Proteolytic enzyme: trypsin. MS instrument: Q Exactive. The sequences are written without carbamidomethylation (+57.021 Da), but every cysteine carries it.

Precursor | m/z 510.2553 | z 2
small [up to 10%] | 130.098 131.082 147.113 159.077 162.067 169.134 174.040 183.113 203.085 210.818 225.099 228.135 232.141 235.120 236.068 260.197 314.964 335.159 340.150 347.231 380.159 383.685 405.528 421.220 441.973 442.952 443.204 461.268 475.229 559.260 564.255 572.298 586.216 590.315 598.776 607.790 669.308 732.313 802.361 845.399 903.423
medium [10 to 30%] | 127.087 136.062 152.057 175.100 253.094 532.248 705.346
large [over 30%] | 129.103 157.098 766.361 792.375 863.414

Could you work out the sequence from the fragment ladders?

The neutral mass of the precursor (m/z 510.2553, 2+) is 1018.496 Da.

y series read C-terminus first; origin at water plus a proton (19.018):
y1 147.113: +128.095 = K
y2 260.197: +113.084 = L/I
y3 347.231: +87.034 = S
y4 461.268: +114.037 = N
y5 590.315: +129.047 = E
y6 705.346: +115.031 = D
y7 792.375: +87.029 = S
y8 863.414: +71.039 = A
From the final y ion to the whole peptide (MH+): 156.09 = possibly R, or G + V (order not shown)

The b series goes from the N-terminus, and its starting value is a proton (1.007):
b ion 157.098: +156.091 = possibly R, or G + V (order not shown)
b ion 228.135: +71.037 = A

Together the steps give (156.091 Da)ASDENSLK, with each open stretch written as its mass. Mass does not tell L from I, so L stands for either.

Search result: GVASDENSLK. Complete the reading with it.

The gap of 156.091 is GV, calculated 156.090.
The peptide's calculated mass is 1018.493 Da.

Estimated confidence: 0.99
Identified fragments: a2 = 129.103, y8 = 863.414, y7 = 792.375, b2 = 157.098, y6 = 705.346, y5 = 590.315, y8-H2O = 845.399, y1 = 147.113, y4 = 461.268, b3 = 228.135, internal AS = 159.077, y3 = 347.231, internal AS-CO = 131.082, y2 = 260.197